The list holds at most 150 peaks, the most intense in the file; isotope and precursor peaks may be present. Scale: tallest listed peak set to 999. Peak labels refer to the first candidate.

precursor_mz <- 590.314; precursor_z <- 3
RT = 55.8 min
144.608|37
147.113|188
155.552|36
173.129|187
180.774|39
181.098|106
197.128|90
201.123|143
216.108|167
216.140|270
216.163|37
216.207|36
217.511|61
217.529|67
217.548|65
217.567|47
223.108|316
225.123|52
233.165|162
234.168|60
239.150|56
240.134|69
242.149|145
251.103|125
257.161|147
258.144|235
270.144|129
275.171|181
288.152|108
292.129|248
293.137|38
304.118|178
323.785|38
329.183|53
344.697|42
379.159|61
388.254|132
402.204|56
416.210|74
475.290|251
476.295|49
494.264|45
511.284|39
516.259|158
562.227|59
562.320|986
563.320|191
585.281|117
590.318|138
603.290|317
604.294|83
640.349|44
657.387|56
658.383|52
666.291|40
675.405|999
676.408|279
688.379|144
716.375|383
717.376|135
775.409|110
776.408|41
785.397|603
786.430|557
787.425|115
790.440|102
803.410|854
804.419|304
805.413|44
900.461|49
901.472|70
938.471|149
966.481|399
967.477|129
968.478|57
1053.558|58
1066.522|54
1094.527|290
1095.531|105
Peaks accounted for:
  675.405 y6
  562.320 y5
  803.410 b7
  785.397 b7-H2O
  786.430 y7-NH3
  966.481 b8
  716.375 b6
  603.290 b5
  223.108 internal SY-CO
  804.419 b7 iso1
  1094.527 b9
  676.408 y6 iso1
  475.290 y4
  292.129 internal YQ
  258.144 y2-NH3
  563.320 y5 iso1
  147.113 y1
  173.129 internal SL-CO
  275.171 y2
  516.259 b4
  938.471 a8
  257.161 y2-H2O
  242.149 internal QL
  688.379 a6
  201.123 internal SL
  590.318 parent 3+
  717.376 b6 iso1
  388.254 y3
  967.477 b8 iso1
  251.103 internal SY
  585.281 b5-H2O
  775.409 a7
  288.152 b2
  1095.531 b9 iso1
  604.294 b5 iso1
  379.159 internal SYQ
  1053.558 y9
  968.478 b8 iso2
  402.204 b7 2+
  657.387 y6-H2O
  329.183 internal QLS
  476.295 y4 iso1
  776.408 a7 iso1
ID: MRVESLSYQLSSLQK, 99%
Modified residues: none | Formula: C76H129N21O25S | Calculated mass: 1767.9189 Da | Observed mass: 1767.920 Da

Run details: Sample: Bos taurus. Sample details: material: anterior pituitary; time: 21 weeks of age. Protein digestion was performed with trypsin. Instrument and fragmentation method: Q Exactive HF, HCD.